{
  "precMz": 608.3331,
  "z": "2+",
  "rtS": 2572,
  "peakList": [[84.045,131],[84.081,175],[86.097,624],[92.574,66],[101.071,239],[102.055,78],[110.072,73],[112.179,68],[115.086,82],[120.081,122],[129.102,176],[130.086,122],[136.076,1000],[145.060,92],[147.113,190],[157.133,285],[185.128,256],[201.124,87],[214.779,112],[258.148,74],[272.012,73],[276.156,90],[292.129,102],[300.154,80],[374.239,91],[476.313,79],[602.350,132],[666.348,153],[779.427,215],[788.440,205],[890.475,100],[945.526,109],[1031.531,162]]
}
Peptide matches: {"LADQSVDLNLK": 0.99}
Calculated monoisotopic mass: 1214.6507 Da
Share of listed intensity explained: 51%
Protein match: Ubiquitin-like modifier-activating enzyme ATG7 (ASPBRDRAFT_37663, A0A1L9UUR2)
Protein positions: 364-374
Observed mass: 1214.652 Da
Peak assignments: 84.045 (imm Q-NH3), 84.081 (imm K-NH3), 86.097 (imm L/I), 101.071 (imm Q), 129.102 (y1-H2O), 130.086 (y1-NH3), 147.113 (y1), 157.133 (a2), 185.128 (b2), 300.154 (b3), 374.239 (y3), 602.350 (y5), 788.440 (y7), 1031.531 (y9)

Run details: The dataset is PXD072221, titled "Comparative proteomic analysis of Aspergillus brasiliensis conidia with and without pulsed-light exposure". The sample comes from Aspergillus brasiliensis CBS 101740. Sample details: strain: CBS 101740; material: conidia; treatment: untreated control; dose: 0 J/cm2. The digest was prepared with trypsin. MS used: Q Exactive HF.